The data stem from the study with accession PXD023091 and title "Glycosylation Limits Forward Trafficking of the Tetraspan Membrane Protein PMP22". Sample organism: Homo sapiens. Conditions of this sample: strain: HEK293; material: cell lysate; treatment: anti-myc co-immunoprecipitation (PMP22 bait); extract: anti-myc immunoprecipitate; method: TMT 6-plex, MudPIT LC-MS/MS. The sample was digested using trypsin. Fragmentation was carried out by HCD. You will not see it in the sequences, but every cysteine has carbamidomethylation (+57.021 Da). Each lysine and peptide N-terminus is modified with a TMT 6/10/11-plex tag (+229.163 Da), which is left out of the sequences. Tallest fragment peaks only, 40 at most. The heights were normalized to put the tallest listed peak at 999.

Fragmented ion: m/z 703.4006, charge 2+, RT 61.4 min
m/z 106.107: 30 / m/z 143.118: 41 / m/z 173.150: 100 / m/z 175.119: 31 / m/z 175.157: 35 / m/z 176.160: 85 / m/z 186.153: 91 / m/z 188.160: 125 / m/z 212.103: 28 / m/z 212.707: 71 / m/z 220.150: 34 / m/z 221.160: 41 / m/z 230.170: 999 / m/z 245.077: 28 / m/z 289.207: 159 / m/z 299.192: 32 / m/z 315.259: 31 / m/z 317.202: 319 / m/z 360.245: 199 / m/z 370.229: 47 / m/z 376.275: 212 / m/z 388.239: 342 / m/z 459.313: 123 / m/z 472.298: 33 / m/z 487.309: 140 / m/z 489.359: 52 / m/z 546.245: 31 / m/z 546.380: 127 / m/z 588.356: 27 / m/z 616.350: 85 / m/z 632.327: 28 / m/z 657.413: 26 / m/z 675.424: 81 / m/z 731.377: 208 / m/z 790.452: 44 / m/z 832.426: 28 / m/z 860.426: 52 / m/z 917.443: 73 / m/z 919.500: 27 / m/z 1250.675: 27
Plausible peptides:
- SAVEDEGLK (confident)
PTMs: only the fixed ones; Molecular formula: C55[13C]8H106N12[15N]2O21; Calculated mass: 1404.7866 Da; Mass error: +0.0 ppm; Matched intensity: 79%; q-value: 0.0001; Source protein: Heat shock 70 kDa protein 1A (HSPA1A, P0DMV8); Protein positions: 551-559; Taxon: Homo sapiens; Stretches of unproven order: none
Annotated peaks: 376.28 is y1 | 489.36 is y2 | 546.38 is y3 | 675.42 is y4 | 790.45 is y5 | 919.50 is y6 | 317.20 is b1 | 388.24 is b2 | 487.31 is b3 | 616.35 is b4 | 731.38 is b5 | 860.43 is b6 | 917.44 is b7 | 657.41 is y4-H2O | 370.23 is b2-H2O | 289.21 is a1 | 360.25 is a2 | 459.31 is a3 | 588.36 is a4 | 832.43 is a6 | 245.08 is internal-ED | 230.17 is whole tag